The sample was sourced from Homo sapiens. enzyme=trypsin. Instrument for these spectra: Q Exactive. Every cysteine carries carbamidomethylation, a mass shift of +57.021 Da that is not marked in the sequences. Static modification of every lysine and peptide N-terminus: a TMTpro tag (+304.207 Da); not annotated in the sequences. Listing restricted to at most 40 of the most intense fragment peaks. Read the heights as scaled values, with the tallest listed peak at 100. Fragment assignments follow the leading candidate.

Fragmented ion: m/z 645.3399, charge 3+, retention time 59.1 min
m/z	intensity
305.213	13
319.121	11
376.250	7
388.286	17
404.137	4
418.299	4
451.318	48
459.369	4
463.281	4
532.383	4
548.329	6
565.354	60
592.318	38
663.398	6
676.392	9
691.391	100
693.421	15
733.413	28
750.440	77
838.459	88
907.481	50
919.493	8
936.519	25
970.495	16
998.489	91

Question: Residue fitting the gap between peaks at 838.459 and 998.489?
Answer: The difference is 160.030, which corresponds to cysteine (C) with carbamidomethylation, residue mass 160.031.

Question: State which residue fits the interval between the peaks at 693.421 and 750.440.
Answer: For a gap of 57.019, the match is glycine (G), with residue mass 57.021.

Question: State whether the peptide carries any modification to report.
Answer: No reportable modification.

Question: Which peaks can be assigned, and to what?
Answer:
- y1, 451.318
- y3, 693.421
- y4, 750.440
- y5, 936.519
- b1, 376.250
- b2, 463.281
- b3, 592.318
- b4, 691.391
- b5, 838.459
- b6, 998.489
- y2-NH3, 548.329
- y3-NH3, 676.392
- y4-NH3, 733.413
- y5-NH3, 919.493
- a4, 663.398
- a6, 970.495
- internal CWG, 404.137
- cleaved tag, 305.213

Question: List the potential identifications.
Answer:
#1 ASEVFCWGQNK | 99%

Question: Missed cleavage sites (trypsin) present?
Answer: No, none.

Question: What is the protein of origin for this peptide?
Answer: Probable E3 ubiquitin-protein ligase HERC4 (HERC4, Q5GLZ8), residues 155 to 165.

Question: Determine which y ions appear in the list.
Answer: y1, y3, y4 and y5.